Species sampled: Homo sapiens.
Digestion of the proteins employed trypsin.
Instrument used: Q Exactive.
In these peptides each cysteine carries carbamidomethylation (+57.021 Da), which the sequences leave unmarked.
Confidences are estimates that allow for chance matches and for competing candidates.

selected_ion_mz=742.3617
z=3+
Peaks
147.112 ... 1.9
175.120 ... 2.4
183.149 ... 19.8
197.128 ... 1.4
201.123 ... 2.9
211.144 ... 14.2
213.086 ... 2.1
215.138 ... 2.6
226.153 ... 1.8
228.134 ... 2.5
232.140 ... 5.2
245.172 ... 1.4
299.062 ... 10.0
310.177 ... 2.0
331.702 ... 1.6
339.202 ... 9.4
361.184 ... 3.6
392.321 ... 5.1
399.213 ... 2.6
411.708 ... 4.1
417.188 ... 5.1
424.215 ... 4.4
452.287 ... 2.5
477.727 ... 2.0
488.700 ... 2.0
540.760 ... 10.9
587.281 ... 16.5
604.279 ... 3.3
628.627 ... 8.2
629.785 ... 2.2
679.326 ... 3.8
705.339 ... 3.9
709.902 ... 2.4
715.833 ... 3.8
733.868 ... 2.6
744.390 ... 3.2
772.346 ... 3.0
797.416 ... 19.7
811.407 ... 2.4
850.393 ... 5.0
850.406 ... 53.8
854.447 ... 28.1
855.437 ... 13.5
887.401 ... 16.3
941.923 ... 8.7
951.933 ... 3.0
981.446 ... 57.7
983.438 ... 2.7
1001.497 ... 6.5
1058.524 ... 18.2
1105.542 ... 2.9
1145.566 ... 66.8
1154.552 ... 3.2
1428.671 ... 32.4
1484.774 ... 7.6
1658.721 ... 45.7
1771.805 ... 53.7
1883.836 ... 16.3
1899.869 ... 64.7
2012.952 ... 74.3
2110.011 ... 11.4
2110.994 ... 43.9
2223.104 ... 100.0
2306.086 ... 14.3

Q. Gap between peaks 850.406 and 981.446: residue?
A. Measured gap 131.040 versus residue mass 131.040: a match to methionine (M).

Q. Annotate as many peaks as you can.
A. 147.112 y1 +K | 310.177 y2 +Y | 424.215 y3 +N | 587.281 y4 +Y | 797.416 y6 +PI | 399.213 y6++ | 854.447 y7 +G | 1001.497 y8 +F | 1058.524 y9 +G | 1145.566 y10 +S | 226.153 b2 +KP | 361.184 b7++ | 850.406 b8 +E | 981.446 b9 +M | 540.760 b10++ +V | 1428.671 b14 | 679.326 y12-H2O++ | 417.188 b8-NH3++ | 604.279 b12-NH3++

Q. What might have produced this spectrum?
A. KPDVSHGEMVSGFGPIYNYK (very high, 99%)